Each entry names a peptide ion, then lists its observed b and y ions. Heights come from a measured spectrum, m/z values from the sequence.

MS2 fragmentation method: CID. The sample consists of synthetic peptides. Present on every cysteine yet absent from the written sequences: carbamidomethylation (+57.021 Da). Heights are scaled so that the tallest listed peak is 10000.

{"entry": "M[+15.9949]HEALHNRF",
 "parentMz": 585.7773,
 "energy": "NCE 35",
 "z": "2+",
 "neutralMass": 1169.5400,
 "mz": [285.102, 322.187, 379.209, 414.144, 425.187, 436.230, 443.730, 485.181, 503.238, 512.260, 573.289, 598.265, 686.373, 735.324, 757.410, 849.367, 886.453, 1023.512],
 "intensity": [4441, 1219, 68, 5894, 240, 4993, 570, 3320, 8257, 3872, 10000, 2240, 4958, 3425, 9189, 807, 9609, 333],
 "ann": ["b2", "y2", "y6 2+", "b3", "b7 2+", "y3", "y7 2+", "b4", "b8 2+", "y8 2+", "y4", "b5", "y5", "b6", "y6", "b7", "y7", "y8"]}

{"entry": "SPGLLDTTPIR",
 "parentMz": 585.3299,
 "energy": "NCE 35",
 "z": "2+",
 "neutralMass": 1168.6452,
 "mz": [175.119, 185.092, 242.114, 288.203, 294.179, 351.693, 355.198, 385.256, 408.235, 468.282, 486.303, 493.287, 541.814, 587.351, 684.356, 702.378, 785.404, 815.462, 882.457, 928.546, 985.568, 995.541, 1082.620],
 "intensity": [201, 433, 1694, 163, 90, 55, 2372, 2207, 207, 2764, 1613, 321, 1696, 15, 925, 8237, 673, 10000, 55, 741, 1458, 321, 95],
 "ann": ["y1", "b2", "b3", "y2", "y5 2+", "y6 2+", "b4", "y3", "y7 2+", "b5", "y4", "y9 2+", "y10 2+", "y5", "b7", "y6", "b8", "y7", "b9", "y8", "y9", "b10", "y10"]}

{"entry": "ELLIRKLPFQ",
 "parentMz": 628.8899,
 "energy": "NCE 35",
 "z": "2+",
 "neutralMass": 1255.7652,
 "mz": [243.134, 294.145, 313.205, 356.218, 377.253, 391.198, 394.742, 433.795, 451.285, 469.302, 482.321, 504.282, 507.827, 555.855, 564.369, 625.403, 632.377, 753.498, 788.478, 866.582, 901.562, 963.635, 1014.646, 1110.703, 1127.730],
 "intensity": [842, 1137, 26, 567, 21, 5396, 35, 175, 579, 178, 501, 1039, 1979, 1404, 2452, 7, 59, 2208, 1183, 10000, 1049, 172, 773, 1009, 43],
 "ann": ["b2", "y2", "b5 2+", "b3", "b6 2+", "y3", "y6 2+", "b7 2+", "y7 2+", "b4", "b8 2+", "y4", "y8 2+", "b9 2+", "y9 2+", "b5", "y5", "b6", "y6", "b7", "y7", "b8", "y8", "b9", "y9"]}

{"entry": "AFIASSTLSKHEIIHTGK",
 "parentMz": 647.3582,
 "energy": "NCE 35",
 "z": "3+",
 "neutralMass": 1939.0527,
 "mz": [204.134, 219.113, 278.166, 305.182, 332.197, 334.708, 403.234, 442.241, 467.759, 490.266, 555.325, 572.311, 577.298, 631.864, 636.833, 668.409, 678.346, 682.388, 693.375, 725.904, 749.917, 769.420, 791.430, 797.452, 818.446, 861.481, 878.462, 897.481, 934.510, 935.015, 1006.557, 1062.605, 1149.637, 1363.769, 1498.826],
 "intensity": [87, 1047, 38, 231, 1038, 37, 323, 497, 516, 129, 625, 676, 132, 415, 1327, 671, 182, 821, 363, 1691, 257, 5020, 360, 939, 1218, 10000, 337, 1206, 582, 582, 69, 108, 159, 6, 33],
 "ann": ["y2", "b2", "y5 2+", "y3", "b3", "y6 2+", "b4", "y4", "y8 2+", "b5", "y5", "b11 2+", "b6", "y11 2+", "b12 2+", "y6", "b7", "y12 2+", "b13 2+", "y13 2+", "b14 2+", "y14 2+", "b8", "y7", "b15 2+", "y16 2+", "b9", "b17 2+", "y8", "y17 2+", "b10", "y9", "y10", "y12", "b14"]}

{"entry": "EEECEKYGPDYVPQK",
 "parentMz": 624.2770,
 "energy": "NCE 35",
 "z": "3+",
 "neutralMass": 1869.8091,
 "mz": [259.092, 275.171, 317.682, 372.224, 375.195, 388.135, 403.155, 423.721, 452.232, 471.293, 513.198, 533.764, 548.166, 597.811, 634.356, 662.333, 677.208, 742.348, 749.383, 750.303, 798.830, 805.303, 806.869, 846.436, 871.391, 903.457, 968.367, 1025.388, 1066.520],
 "intensity": [455, 110, 316, 4844, 115, 381, 51, 10000, 6816, 916, 113, 3281, 79, 9219, 1476, 7407, 395, 6113, 1237, 812, 233, 64, 2783, 2637, 45, 1107, 314, 293, 106],
 "ann": ["b2", "y2", "y5 2+", "y3", "y6 2+", "b3", "b6 2+", "y7 2+", "y8 2+", "y4", "b8 2+", "y9 2+", "b4", "y10 2+", "y5", "y11 2+", "b5", "y12 2+", "y6", "b12 2+", "b13 2+", "b6", "y13 2+", "y7", "y14 2+", "y8", "b7", "b8", "y9"]}

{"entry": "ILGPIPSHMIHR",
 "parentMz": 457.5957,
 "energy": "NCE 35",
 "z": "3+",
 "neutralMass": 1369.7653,
 "mz": [175.119, 213.135, 227.175, 284.197, 312.178, 347.184, 381.250, 390.700, 408.242, 425.262, 439.227, 473.763, 494.334, 495.769, 530.305, 544.295, 556.302, 591.386, 598.834, 629.348, 678.419, 693.361, 780.393, 815.477, 877.446, 946.518, 990.530, 1087.583],
 "intensity": [137, 19, 10000, 1395, 141, 160, 115, 97, 166, 253, 4709, 106, 296, 392, 53, 7578, 222, 63, 166, 8213, 37, 49, 47, 38, 555, 12, 13, 1],
 "ann": ["y1", "y3 2+", "b2", "b3", "y2", "y5 2+", "b4", "y6 2+", "b8 2+", "y3", "y7 2+", "b9 2+", "b5", "y8 2+", "b10 2+", "y9 2+", "y4", "b6", "b11 2+", "y11 2+", "b7", "y5", "y6", "b8", "y7", "b9", "y8", "y9"]}

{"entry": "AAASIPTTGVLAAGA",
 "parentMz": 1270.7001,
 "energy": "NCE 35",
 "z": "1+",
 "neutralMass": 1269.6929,
 "mz": [501.303, 511.287, 558.325, 612.335, 659.372, 713.383, 760.420, 770.404, 857.473, 869.473, 970.557, 982.557, 1053.594, 1057.589, 1124.631, 1128.626, 1181.652, 1199.663],
 "intensity": [56, 85, 65, 356, 138, 239, 28, 119, 6924, 869, 1146, 743, 1541, 272, 1633, 352, 10000, 274],
 "ann": ["y6", "b6", "y7", "b7", "y8", "b8", "y9", "b9", "y10", "b10", "y11", "b11", "b12", "y12", "b13", "y13", "b14", "y14"]}

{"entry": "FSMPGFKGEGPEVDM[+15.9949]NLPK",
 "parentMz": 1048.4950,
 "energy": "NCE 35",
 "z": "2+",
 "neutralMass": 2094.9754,
 "mz": [357.250, 366.148, 463.201, 471.293, 491.229, 520.222, 529.763, 558.274, 568.266, 618.328, 651.306, 682.321, 715.353, 733.355, 795.386, 813.352, 817.398, 832.423, 852.407, 865.925, 870.374, 926.916, 931.445, 961.466, 975.442, 981.450, 1058.519, 1115.540, 1244.583, 1264.567, 1301.604, 1363.635, 1429.699, 1478.662, 1625.697, 1633.789, 1739.740, 1852.824, 1948.914],
 "intensity": [126, 306, 423, 1110, 721, 397, 587, 192, 586, 2852, 888, 177, 2021, 1423, 1477, 1622, 2290, 1588, 1017, 10000, 5381, 2445, 4939, 1754, 5972, 3955, 2830, 6543, 746, 2146, 7588, 2051, 1862, 4124, 707, 320, 410, 2874, 352],
 "ann": ["y3", "b3", "b4", "y4", "b9 2+", "b5", "y9 2+", "y10 2+", "b11 2+", "y5", "y12 2+", "b13 2+", "y13 2+", "y6", "b7", "b15 2+", "y15 2+", "y7", "b8", "y16 2+", "b16 2+", "b17 2+", "y17 2+", "y8", "b18 2+", "b9", "y9", "y10", "y11", "b12", "y12", "b13", "y13", "b14", "b15", "y15", "b16", "b17", "y18"]}

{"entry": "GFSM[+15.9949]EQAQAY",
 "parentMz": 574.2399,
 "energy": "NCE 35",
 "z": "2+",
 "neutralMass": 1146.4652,
 "mz": [182.081, 205.097, 253.118, 292.129, 381.177, 439.165, 452.214, 568.207, 580.273, 696.266, 709.315, 767.303, 856.351, 895.361, 943.383, 966.399],
 "intensity": [2477, 85, 2358, 174, 6919, 877, 3298, 25, 409, 3831, 995, 10000, 264, 3577, 73, 4429],
 "ann": ["y1", "b2", "y2", "b3", "y3", "b4", "y4", "b5", "y5", "b6", "y6", "b7", "y7", "b8", "y8", "b9"]}